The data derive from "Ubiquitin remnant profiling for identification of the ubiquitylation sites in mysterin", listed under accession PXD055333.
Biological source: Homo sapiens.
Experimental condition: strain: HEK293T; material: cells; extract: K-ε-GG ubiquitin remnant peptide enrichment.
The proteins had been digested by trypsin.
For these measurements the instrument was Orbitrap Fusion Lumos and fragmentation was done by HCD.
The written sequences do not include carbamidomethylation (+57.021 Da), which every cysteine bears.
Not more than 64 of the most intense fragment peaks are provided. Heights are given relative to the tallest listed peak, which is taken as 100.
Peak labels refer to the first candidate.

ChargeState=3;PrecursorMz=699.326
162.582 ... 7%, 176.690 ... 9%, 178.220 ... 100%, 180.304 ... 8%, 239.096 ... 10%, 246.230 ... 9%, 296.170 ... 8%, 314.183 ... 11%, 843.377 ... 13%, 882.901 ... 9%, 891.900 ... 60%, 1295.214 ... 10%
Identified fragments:
b3-H2O	296.170
b3	314.183
y13++	843.377
y14-H2O++	882.901
y14++	891.900
Proposed peptide: GKQPPCPK(+114.04)CGHETQETK, 55%
Observed mass: 2094.956 Da